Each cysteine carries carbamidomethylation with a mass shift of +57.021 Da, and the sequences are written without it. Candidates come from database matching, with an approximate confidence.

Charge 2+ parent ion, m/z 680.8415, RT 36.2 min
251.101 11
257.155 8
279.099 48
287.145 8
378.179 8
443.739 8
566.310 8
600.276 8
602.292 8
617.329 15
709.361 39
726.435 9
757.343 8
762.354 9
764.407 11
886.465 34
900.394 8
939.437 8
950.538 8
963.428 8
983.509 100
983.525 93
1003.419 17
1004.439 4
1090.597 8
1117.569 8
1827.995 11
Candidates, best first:
* DYVPPTANLDQK (probable)
Modifications: none
Elemental formula: C60H93N15O21
Precursor error: +1.0 ppm
Explained intensity: 43%
Backbone bonds with an ion: 4 of 11
Protein: Staphylococcal nuclease domain-containing protein 1 (Snd1, Q78PY7)
Observed mass: 1359.668 Da
Peak identities:
a2	251.101
b2	279.099
y8++	443.739
y5	617.329
y8	886.465
y9	983.509

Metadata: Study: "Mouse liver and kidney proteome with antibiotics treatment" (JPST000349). Sample from Mus musculus. Proteolysis was carried out with trypsin. Mass spectrometer used: TripleTOF 5600.